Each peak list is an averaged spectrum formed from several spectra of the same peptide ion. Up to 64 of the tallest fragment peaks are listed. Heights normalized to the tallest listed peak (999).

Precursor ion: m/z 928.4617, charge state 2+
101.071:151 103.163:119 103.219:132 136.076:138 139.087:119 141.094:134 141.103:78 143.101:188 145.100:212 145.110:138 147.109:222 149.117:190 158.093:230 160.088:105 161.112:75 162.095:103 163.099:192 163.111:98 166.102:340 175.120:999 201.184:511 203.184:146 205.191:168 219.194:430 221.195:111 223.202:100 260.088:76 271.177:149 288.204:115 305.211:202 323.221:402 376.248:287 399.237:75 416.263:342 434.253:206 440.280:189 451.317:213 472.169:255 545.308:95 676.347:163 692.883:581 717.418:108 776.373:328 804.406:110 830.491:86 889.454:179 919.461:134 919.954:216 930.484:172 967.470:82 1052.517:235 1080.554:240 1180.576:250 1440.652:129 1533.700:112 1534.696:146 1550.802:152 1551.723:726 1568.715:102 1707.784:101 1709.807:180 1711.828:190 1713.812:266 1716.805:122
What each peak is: 101.071 = immonium Q, 136.076 = immonium Y, 158.093 = y1-NH3, 175.120 = y1, 260.088 = internal-SGD, 271.177 = y2-NH3, 288.204 = y2, 305.211 = whole tag, 399.237 = y3-NH3, 416.263 = y3, 545.308 = y4, 676.347 = y5, 776.373 = b5, 804.406 = y6, 889.454 = b6, 919.461 = p-H2O++, 919.954 = p-NH3++, 967.470 = y7, 1052.517 = b7, 1080.554 = y8, 1180.576 = b8, 1440.652 = b10, 1568.715 = b11
Sequence: [iTRAQ8plex]-Q[Gln->pyro-Glu]TSGDLYQMEQIR [high, 99%]
Modifications: an iTRAQ 8-plex tag on the N-terminus and cyclisation to pyroglutamate on Q1; Chemical formula: C72[13C]7H126N21[15N]O27S; Theoretical neutral mass: 1854.9089 Da; Share of listed intensity explained: 36%; Cleavages seen: 8 of 12; Order not shown by the fragments: Q1-D5

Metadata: The sample material stems from Escherichia coli. The peptide ions were fragmented by HCD.